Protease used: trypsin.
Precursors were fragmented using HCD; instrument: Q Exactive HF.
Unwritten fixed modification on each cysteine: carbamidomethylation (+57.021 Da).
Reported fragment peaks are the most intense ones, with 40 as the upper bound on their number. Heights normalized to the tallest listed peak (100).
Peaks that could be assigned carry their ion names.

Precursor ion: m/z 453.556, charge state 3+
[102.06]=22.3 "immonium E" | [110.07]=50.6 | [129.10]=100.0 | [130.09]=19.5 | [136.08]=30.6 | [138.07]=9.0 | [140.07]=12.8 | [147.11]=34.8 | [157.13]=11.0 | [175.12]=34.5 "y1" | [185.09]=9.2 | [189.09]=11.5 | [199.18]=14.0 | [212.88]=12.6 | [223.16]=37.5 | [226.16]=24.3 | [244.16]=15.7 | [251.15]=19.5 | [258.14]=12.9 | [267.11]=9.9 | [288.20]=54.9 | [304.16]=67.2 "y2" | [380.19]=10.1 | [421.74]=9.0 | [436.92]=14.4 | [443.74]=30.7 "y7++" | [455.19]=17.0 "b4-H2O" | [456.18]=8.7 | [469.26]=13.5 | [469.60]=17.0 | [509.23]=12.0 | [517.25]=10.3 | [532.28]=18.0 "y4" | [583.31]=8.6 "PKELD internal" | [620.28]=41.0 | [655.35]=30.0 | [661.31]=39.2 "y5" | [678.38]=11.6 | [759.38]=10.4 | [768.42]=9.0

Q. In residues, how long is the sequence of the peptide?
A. 11 residues long.

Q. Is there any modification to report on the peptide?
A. No, there is none to report.

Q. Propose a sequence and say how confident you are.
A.
1. QTENPKELDER [very strong]